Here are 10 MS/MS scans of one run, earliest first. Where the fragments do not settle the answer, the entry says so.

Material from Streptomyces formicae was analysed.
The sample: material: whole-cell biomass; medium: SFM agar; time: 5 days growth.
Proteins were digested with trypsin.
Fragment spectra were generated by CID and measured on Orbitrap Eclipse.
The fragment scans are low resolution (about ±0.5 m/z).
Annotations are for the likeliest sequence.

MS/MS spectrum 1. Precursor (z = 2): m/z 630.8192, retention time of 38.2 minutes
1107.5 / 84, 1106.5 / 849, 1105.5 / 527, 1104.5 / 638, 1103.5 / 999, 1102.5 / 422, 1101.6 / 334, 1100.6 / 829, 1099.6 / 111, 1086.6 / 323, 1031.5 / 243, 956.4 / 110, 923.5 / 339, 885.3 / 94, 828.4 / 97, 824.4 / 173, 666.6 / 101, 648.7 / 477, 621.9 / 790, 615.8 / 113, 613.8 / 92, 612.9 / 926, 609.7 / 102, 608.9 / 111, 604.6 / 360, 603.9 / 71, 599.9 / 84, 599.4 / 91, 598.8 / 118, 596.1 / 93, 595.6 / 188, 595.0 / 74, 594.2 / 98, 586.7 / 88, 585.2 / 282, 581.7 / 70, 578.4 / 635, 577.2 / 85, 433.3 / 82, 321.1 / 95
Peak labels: y7 (828.4) | b2 +[+304.2071]-GA (433.3) | b4 +GS (577.2) | b6 +SC[+57.0215] (824.4) | b7 +V (923.5) | b8 +Y (1086.6) | y2-NH3 (321.1) | precursor-H2O^2 (621.9)
Possible peptides:
- [+304.2071]-GAGSSC[+57.0215]VYR (likely)

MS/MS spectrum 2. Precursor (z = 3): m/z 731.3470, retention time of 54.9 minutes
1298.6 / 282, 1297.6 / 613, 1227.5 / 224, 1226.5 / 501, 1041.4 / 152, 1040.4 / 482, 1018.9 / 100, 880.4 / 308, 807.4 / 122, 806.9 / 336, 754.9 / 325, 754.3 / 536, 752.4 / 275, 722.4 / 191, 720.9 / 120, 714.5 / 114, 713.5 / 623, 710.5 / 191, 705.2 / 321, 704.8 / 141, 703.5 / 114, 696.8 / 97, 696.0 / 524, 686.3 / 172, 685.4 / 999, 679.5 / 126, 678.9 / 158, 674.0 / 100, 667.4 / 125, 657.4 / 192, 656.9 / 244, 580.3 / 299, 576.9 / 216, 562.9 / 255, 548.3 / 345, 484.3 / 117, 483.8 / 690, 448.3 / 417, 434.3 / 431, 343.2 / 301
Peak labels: y5 (580.3) | y7 +GD (752.4) | y9 +C[+57.0215]Q (1040.4) | y10 +W (1226.5) | y11 +A (1297.6) | y13^2 +PI (754.3) | b3 +[+304.2071]-AGD (548.3) | b4 +H (685.4) | b4^2 (343.2) | b6^2 +PI (448.3) | b7^2 +A (483.8) | b8^2 +W (576.9) | b9^2 +C[+57.0215] (656.9) | b10^2 +Q (720.9) | b12^2 +GD (806.9) | b4-H2O (667.4) | y8 or y15^2 (880.4) | b4 iso1 (686.3) | y9 iso1 (1041.4) | y10 iso1 (1227.5) | y11 iso1 (1298.6)
Possible peptides:
- [+304.2071]-AGDHPIAWC[+57.0215]QGDYQGGR (confident)
PTMs: a TMTpro tag on the N-terminus and carbamidomethylation on C9
Calculated mass: 2191.0190 Da
Taxon: Streptomyces formicae

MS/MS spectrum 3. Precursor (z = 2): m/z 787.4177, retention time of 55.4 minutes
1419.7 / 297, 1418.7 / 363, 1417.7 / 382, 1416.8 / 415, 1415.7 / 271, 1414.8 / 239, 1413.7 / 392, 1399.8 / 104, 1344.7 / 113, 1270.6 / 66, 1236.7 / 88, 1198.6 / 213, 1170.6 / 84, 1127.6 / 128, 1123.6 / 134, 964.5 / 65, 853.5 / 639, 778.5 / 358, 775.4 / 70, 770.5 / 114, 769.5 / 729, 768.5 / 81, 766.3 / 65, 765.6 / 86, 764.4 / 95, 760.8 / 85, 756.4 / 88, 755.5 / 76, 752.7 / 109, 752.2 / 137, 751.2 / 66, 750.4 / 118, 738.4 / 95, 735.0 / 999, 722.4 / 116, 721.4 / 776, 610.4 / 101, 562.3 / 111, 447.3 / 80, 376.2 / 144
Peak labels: y6 (721.4) | y8 +QD (964.5) | y9 +Y (1127.6) | y10 +A (1198.6) | b1 +[+304.2071]-A (376.2) | b2 +A (447.3) | b3 +Y (610.4) | b4 +Q (738.4) | b5 +D (853.5) | b8 +GNV (1123.6) | b9 +I (1236.7) | b10 +Y (1399.8) | precursor-H2O^2 (778.5) | y6 iso1 (722.4)
Possible peptides:
- [+304.2071]-AAYQDGNVIYR (confident)
PTMs: a TMTpro tag on the N-terminus
Calculated mass: 1572.8221 Da
Taxon: Streptomyces formicae

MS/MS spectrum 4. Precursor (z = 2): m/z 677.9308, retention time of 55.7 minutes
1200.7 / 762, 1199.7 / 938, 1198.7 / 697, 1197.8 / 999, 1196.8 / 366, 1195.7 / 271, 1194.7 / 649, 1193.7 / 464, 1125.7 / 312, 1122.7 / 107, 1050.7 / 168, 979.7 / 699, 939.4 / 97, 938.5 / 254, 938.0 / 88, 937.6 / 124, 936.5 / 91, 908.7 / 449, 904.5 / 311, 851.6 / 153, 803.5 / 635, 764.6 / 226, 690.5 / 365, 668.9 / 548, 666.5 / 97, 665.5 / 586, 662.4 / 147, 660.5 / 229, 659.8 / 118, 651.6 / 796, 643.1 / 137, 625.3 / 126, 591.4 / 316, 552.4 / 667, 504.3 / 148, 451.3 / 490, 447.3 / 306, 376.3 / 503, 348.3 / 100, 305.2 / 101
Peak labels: y1 +K[+304.2071] (451.3) | y2 +T (552.4) | y3 +I (665.5) | y4 +V (764.6) | y5 +S (851.6) | y6 +G (908.7) | y7 +A (979.7) | b1 +[+304.2071]-A (376.3) | b2 +A (447.3) | b3 +G (504.3) | b4 +S (591.4) | b5 +V (690.5) | b6 +I (803.5) | b7 +T (904.5) | a1 (348.3) | a5 (662.4) | precursor-H2O^2 (668.9) | y3 iso1 (666.5)
Possible peptides:
- [+304.2071]-AAGSVITK[+304.2071] (confident)
PTMs: a TMTpro tag on the N-terminus and a TMTpro tag on K8
Calculated mass: 1353.8477 Da
Taxon: Streptomyces formicae

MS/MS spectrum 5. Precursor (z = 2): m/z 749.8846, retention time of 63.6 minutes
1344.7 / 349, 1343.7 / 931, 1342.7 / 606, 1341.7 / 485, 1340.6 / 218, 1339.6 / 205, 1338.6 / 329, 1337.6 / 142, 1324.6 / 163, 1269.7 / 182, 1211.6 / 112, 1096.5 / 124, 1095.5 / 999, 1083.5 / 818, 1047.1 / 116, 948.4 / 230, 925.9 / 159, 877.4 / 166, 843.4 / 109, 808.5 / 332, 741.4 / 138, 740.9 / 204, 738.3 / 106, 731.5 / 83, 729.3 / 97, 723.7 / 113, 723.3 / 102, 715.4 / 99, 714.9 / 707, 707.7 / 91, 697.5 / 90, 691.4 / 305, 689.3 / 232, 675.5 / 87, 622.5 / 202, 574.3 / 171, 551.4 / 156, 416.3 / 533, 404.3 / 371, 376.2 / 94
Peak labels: y3 +QLR (416.3) | y5 +C[+57.0215]D (691.4) | y7 +GE (877.4) | y8 +A (948.4) | y9 +F (1095.5) | b1 +[+304.2071]-V (404.3) | b2 +F (551.4) | b3 +A (622.5) | b5 +GE (808.5) | b7 +C[+57.0215]D (1083.5) | b8 +Q (1211.6) | b9 +L (1324.6) | a1 (376.2) | precursor-H2O^2 (740.9) | y9 iso1 (1096.5)
Possible peptides:
- [+304.2071]-VFAGEC[+57.0215]DQLR (confident)
PTMs: a TMTpro tag on the N-terminus and carbamidomethylation on C6
Calculated mass: 1497.7571 Da

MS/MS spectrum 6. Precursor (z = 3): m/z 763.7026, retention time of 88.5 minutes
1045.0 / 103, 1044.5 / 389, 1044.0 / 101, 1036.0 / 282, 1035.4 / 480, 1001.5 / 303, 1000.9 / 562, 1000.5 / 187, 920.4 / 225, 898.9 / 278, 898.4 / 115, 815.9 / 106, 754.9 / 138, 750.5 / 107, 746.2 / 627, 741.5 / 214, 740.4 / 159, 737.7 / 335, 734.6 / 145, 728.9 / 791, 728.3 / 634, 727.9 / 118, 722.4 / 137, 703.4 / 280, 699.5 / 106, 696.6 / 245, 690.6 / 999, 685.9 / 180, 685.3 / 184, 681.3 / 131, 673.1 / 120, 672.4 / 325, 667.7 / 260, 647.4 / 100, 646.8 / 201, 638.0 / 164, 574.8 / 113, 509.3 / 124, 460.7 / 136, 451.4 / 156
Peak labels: y9 (1044.5) | y12^2 +PMP (685.3) | b5 (920.4) | b10^2 (741.5) | b12^2 +WQ (898.9) | b14^2 +GF (1000.9) | b15^2 +S (1044.0)
Possible peptides:
- [+304.2071]-DEDQQPMPVHWQGFSLA (probable)
PTMs: a TMTpro tag on the N-terminus
Calculated mass: 2288.0857 Da
Taxon: Streptomyces formicae

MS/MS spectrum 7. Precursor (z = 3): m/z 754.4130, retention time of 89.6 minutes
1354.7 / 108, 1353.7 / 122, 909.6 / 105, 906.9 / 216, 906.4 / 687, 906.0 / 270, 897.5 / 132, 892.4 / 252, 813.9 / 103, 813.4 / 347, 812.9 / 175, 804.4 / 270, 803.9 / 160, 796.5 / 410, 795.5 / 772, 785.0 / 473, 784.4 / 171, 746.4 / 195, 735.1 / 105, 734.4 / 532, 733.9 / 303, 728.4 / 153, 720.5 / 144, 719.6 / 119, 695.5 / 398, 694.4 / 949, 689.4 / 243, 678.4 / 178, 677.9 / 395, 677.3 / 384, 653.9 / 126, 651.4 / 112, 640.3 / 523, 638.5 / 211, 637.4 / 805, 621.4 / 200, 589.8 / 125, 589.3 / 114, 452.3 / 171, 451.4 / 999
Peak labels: y1 +K[+304.2071] (451.4) | y2 +W (637.4) | y3 +G (694.4) | y4 +T (795.5) | y8^2 (621.4) | b6 (651.4) | b8 +LQ (892.4) | b12 (1353.7) | b12^2 (677.3) | b13^2 +I (733.9) | b14^2 +T (784.4) | b15^2 +G (813.4) | b16^2 +W (906.4) | b7-H2O (746.4) | b15-H2O^2 (803.9) | y1 iso1 (452.3) | y2 iso1 (638.5) | y3 iso1 (695.5) | y4 iso1 (796.5) | b12 iso1 (1354.7)
Possible peptides:
- SHIAEILQQEGFITGWK[+304.2071] (confident)
PTMs: a TMTpro tag on K17
Calculated mass: 2260.2177 Da
Taxon: Streptomyces formicae

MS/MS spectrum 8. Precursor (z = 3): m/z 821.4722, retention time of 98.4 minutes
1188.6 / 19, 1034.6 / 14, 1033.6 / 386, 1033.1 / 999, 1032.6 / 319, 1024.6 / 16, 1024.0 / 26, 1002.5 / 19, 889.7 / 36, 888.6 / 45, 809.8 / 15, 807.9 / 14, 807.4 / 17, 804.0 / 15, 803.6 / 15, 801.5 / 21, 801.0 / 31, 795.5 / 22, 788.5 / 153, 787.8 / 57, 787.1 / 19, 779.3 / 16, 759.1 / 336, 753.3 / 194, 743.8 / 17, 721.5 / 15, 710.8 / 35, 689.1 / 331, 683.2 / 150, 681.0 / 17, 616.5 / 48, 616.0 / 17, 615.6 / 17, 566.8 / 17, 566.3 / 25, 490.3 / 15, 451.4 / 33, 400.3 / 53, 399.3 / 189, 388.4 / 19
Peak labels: y4 (399.3) | y6 +GK[+304.2071] (888.6) | b8^2 (566.3) | b12^2 (787.8) | b14^2 +GK[+304.2071] (1033.1) | y4 iso1 (400.3)
Possible peptides:
- [+304.2071]-AEELIAAEVENTGK[+304.2071]PIGL (likely)

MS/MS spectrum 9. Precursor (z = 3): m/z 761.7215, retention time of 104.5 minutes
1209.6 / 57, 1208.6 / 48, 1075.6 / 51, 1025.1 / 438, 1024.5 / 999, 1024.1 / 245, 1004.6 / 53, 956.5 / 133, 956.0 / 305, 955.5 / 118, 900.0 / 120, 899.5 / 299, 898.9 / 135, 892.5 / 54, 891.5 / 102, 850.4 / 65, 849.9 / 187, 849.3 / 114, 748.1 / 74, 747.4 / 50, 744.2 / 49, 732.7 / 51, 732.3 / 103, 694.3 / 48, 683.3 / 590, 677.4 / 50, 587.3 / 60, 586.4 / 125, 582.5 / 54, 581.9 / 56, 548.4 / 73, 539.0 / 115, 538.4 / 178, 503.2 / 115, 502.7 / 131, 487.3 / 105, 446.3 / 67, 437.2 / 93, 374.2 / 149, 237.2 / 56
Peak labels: y2 +FA (237.2) | y3 +H (374.2) | y4 +L (487.3) | y5 +V (586.4) | y11 (1208.6) | b6 (891.5) | b7 +L (1004.6) | b8 +A (1075.6) | b8^2 (538.4) | b9^2 +S (581.9) | b11^2 +DS (683.3) | b14^2 +FDA (849.9) | b15^2 +V (898.9) | b16^2 +L (955.5) | b17^2 +H (1024.1) | b12-H2O^2 (747.4) | y5 iso1 (587.3) | b6 iso1 (892.5)
Possible peptides:
- [+304.2071]-DAAETVLASDSFDAVLHFA (probable)
PTMs: a TMTpro tag on the N-terminus
Calculated mass: 2282.1391 Da
Taxon: Streptomyces formicae

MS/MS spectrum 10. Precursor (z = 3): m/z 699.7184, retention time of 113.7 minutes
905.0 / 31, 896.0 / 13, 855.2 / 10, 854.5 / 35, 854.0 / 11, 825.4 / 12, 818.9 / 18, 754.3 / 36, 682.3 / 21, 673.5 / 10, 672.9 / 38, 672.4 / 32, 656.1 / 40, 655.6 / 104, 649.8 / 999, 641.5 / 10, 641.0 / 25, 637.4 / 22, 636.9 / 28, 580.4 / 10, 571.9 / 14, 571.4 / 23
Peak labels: y6 (754.3) | b9^2 (636.9) | b10^2 +A (672.4) | b8-H2O^2 (571.4)
Possible peptides:
- [+304.2071]-LADELVTLLAYEATRD (possible)